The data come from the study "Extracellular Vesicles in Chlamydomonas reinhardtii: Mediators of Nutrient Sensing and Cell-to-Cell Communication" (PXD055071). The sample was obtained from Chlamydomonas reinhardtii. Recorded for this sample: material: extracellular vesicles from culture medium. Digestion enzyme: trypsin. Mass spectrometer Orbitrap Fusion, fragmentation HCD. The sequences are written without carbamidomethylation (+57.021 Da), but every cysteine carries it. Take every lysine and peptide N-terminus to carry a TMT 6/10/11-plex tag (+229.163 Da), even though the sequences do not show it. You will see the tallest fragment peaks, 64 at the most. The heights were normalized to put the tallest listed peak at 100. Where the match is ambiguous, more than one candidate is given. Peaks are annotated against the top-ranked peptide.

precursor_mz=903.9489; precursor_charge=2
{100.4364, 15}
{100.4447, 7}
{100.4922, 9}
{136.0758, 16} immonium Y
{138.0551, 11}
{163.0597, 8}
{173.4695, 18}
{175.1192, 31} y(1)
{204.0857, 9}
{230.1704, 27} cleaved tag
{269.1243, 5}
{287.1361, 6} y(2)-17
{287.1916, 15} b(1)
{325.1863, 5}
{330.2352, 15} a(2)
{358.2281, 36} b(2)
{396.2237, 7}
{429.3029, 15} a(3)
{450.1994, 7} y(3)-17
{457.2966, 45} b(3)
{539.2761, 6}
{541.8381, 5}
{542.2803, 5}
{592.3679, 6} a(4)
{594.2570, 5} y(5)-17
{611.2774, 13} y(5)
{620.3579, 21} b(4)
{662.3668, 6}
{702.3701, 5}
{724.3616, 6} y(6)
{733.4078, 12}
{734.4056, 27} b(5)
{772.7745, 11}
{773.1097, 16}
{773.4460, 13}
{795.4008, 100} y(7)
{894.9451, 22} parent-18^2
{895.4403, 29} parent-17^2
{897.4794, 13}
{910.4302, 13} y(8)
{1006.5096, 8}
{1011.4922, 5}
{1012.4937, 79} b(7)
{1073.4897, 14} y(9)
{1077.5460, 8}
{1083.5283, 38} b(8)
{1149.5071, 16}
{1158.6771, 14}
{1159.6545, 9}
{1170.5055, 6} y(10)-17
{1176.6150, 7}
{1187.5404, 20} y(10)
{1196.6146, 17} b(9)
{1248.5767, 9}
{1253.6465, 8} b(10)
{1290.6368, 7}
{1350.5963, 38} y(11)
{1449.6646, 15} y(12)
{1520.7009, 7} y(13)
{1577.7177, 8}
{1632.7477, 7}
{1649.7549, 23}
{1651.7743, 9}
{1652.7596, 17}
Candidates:
1. GAVYNYDAIGSYER - 99%
Elemental formula: C78[13C]4H120N19[15N]O26 | Precursor error: +2.5 ppm | Bond coverage: 11 of 13 | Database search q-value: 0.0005 | Protein match: Proteasome subunit beta (CHLRE_26g756797v5, A0A2K3CN11) | Residues: 148-161 | Organism: Chlamydomonas reinhardtii | Measured neutral mass: 1805.883 Da